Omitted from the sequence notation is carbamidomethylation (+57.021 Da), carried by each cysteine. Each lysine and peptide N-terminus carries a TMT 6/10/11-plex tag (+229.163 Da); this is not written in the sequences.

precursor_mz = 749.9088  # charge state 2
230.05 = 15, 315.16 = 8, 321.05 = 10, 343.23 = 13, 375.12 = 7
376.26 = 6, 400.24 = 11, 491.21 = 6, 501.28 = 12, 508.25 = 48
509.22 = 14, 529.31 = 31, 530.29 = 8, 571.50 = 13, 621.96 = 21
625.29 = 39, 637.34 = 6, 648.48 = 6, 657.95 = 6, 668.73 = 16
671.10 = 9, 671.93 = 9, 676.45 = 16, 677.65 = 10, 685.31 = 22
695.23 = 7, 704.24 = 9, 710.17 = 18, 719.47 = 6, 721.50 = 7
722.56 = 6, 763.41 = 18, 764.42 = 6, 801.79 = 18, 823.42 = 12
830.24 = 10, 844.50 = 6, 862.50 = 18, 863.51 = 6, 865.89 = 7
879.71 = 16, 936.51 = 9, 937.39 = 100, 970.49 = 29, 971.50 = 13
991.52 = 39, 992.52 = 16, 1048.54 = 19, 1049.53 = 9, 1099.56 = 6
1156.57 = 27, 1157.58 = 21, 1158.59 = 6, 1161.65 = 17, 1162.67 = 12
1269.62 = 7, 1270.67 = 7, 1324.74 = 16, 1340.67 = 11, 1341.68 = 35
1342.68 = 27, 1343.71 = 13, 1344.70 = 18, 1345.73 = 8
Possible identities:
  LGEFSVEGLYR [0.99]
Matched intensity: 48%; Bonds covered: 10 of 10
Peak identities: 508.25 is y4, 637.34 is y5, 823.42 is y7, 970.49 is y8, 1099.56 is y9, 1156.57 is y10, 343.23 is b1, 400.24 is b2, 529.31 is b3, 676.45 is b4, 763.41 is b5, 862.50 is b6, 991.52 is b7, 1048.54 is b8, 1161.65 is b9, 1324.74 is b10, 491.21 is y4-NH3, 719.47 is y6-NH3, 844.50 is b6-H2O, 315.16 is a1, 501.28 is a3, 648.48 is a4, 509.22 is y4 M+1, 530.29 is b3 M+1, 764.42 is b5 M+1, 863.51 is b6 M+1, 971.50 is y8 M+1, 992.52 is b7 M+1, 1049.53 is b8 M+1, 1157.58 is y10 M+1, 1162.67 is b9 M+1

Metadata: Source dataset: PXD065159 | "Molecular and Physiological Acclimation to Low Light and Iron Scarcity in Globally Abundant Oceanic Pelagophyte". Sample: Pelagomonas calceolata. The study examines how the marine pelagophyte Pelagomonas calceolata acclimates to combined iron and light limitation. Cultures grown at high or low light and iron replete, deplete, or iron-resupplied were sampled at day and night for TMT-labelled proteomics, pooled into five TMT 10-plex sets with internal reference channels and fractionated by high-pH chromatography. The digesting enzyme was trypsin. These are CID spectra acquired on LTQ Orbitrap Velos. Fragments were measured at unit resolution, so match them within 0.5 m/z.